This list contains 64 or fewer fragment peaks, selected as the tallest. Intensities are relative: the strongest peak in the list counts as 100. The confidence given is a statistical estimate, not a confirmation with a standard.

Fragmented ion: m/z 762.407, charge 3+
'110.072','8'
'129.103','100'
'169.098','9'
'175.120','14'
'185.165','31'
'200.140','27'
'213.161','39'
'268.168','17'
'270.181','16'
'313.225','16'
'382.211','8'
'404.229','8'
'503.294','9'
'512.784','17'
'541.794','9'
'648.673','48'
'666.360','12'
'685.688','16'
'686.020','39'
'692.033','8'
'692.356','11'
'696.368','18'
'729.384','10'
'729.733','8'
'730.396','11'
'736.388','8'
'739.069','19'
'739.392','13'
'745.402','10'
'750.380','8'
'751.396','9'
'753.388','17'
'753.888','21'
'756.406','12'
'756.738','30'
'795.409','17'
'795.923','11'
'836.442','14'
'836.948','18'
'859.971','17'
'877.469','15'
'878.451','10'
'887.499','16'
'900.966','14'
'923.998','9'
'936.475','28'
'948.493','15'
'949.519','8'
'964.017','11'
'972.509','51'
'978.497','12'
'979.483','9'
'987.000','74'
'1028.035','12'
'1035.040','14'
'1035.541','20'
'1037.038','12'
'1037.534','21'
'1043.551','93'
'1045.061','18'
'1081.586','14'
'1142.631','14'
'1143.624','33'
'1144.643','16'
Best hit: AKLTAEYREKFANPYVASAR
Estimated probability: 0.99
Not ruled out: none
Modified residues: none
Intensity explained: 41%
Cleavages seen: 12 of 19
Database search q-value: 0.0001
Observed mass: 2284.199 Da
Order taken from the database: A1-K2, Y7-F11, A17-A19
Peaks accounted for:
'110.072','8' (unknown)
'129.103','100' (unknown)
'169.098','9' (unknown)
'175.120','14' (y1)
'185.165','31' (unknown)
'200.140','27' (b2)
'213.161','39' (unknown)
'268.168','17' (unknown)
'270.181','16' (unknown)
'313.225','16' (b3)
'382.211','8' (y7(2+))
'404.229','8' (y4)
'503.294','9' (y5)
'512.784','17' (unknown)
'541.794','9' (unknown)
'648.673','48' (unknown)
'666.360','12' (y6)
'685.688','16' (unknown)
'686.020','39' (unknown)
'692.033','8' (unknown)
'692.356','11' (unknown)
'696.368','18' (b12-NH3(2+))
'729.384','10' (unknown)
'729.733','8' (unknown)
'730.396','11' (unknown)
'736.388','8' (unknown)
'739.069','19' (unknown)
'739.392','13' (unknown)
'745.402','10' (y7-H2O)
'750.380','8' (unknown)
'751.396','9' (unknown)
'753.388','17' (b13-NH3(2+))
'753.888','21' (b13-NH3(2+)+i)
'756.406','12' (parent-H2O(3+))
'756.738','30' (parent-NH3(3+))
'795.409','17' (unknown)
'795.923','11' (unknown)
'836.442','14' (y14(2+))
'836.948','18' (y14(2+)+i)
'859.971','17' (unknown)
'877.469','15' (y8)
'878.451','10' (unknown)
'887.499','16' (unknown)
'900.966','14' (y15(2+))
'923.998','9' (unknown)
'936.475','28' (y16(2+))
'948.493','15' (y9)
'949.519','8' (unknown)
'964.017','11' (unknown)
'972.509','51' (unknown)
'978.497','12' (y17-NH3(2+))
'979.483','9' (unknown)
'987.000','74' (y17(2+))
'1028.035','12' (unknown)
'1035.040','14' (y18-NH3(2+))
'1035.541','20' (y18-NH3(2+)+i)
'1037.038','12' (unknown)
'1037.534','21' (unknown)
'1043.551','93' (y18(2+))
'1045.061','18' (unknown)
'1081.586','14' (unknown)
'1142.631','14' (unknown)
'1143.624','33' (unknown)
'1144.643','16' (unknown)

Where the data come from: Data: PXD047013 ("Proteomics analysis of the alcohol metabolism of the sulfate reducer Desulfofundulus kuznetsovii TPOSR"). The origin of the sample is Desulfofundulus sp. TPOSR. The sample: strain: TPOSR (DSM 110707); genome: GCF_011393055.1; material: cells; treatment: lactate (20 mM) as electron donor; time: mid-exponential phase. Digestion of the proteins employed trypsin. The fragmentation method was HCD, and the measurements were made on Orbitrap Exploris 480.